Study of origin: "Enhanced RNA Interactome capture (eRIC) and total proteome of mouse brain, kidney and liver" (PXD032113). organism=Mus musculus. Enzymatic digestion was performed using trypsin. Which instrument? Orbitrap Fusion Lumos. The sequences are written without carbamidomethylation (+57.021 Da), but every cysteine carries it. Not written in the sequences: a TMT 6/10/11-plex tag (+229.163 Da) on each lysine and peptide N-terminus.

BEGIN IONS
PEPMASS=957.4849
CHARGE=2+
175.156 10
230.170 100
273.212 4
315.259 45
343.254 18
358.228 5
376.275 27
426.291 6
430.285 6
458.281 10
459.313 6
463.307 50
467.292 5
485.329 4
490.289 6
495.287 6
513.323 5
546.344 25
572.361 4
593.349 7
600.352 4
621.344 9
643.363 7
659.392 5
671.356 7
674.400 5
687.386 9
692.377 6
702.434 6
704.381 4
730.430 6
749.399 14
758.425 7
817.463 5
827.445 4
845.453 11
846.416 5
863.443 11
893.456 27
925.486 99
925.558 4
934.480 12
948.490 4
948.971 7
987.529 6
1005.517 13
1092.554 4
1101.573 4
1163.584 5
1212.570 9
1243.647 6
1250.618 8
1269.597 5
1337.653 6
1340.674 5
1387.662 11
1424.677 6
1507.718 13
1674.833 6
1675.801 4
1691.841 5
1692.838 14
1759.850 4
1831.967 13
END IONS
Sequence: IM(ox)SSSASAANGNDSK (firm)
Mods: oxidation on M2
Chemical formula: C71[13C]8H134N20[15N]2O30S
Calculated mass: 1912.9566 Da
Precursor mass error: -0.7 ppm
Bond coverage: 13 of 14
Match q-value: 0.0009
From protein: Polypyrimidine tract-binding protein 1 (Ptbp1, P17225)
Organism: Mus musculus
Precursor neutral mass: 1912.955 Da
Termini: one end was not made by the enzyme
Order not shown by the fragments: N12-D13
Labelled peaks: 230.170 (whole tag), 315.259 (a1), 343.254 (b1), 376.275 (y1), 426.291 (b2-CH4SO), 463.307 (y2), 490.289 (b2), 513.323 (b3-CH4SO), 600.352 (b4-CH4SO), 687.386 (b5-CH4SO), 692.377 (y4), 749.399 (y5), 758.425 (b6-CH4SO), 845.453 (b7-CH4SO), 846.416 (y6-NH3), 863.443 (y6), 925.486 (precursor-CH4SO++), 934.480 (y7), 948.971 (precursor-NH3++), 987.529 (b9-CH4SO), 1005.517 (y8), 1092.554 (y9), 1101.573 (b10-CH4SO), 1163.584 (y10), 1250.618 (y11), 1337.653 (y12), 1387.662 (b13-CH4SO), 1424.677 (y13), 1507.718 (y14-CH4SO)